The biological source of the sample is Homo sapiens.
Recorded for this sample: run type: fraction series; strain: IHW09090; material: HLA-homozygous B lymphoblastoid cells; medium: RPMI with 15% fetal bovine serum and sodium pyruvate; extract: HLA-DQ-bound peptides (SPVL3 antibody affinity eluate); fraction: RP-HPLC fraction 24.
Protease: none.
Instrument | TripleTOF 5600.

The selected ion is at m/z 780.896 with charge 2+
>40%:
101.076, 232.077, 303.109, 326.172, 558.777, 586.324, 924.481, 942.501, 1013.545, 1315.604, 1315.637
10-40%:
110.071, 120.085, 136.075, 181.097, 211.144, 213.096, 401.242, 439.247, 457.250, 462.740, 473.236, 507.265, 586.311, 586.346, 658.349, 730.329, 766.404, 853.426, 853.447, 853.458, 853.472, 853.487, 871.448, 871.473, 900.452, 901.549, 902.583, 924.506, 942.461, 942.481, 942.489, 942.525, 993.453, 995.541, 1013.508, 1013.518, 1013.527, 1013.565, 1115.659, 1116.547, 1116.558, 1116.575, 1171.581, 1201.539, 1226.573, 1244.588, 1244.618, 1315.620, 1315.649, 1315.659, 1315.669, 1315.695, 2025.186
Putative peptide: LPIDFPTSAACQAVAG
Confidence: secure, 98%
PTMs: none
Intensity explained: 31%
From protein: E3 ubiquitin-protein ligase HUWE1 (HUWE1, Q7Z6Z7)
Location: 811-826
Peak identities: {"b2+": 211.144, "int(ACQ)": 303.109, "int(PID)": 326.172, "b4+": 439.247, "int(PIDF)": 473.236, "b5+": 586.324, "b7-H2O+": 766.404, "b8-H2O+": 853.447, "b8+": 871.448, "b9-H2O+": 924.481, "b9+": 942.489, "b10+": 1013.527, "b11+": 1116.547, "b12-H2O+": 1226.573, "b12+": 1244.588, "b13+": 1315.637}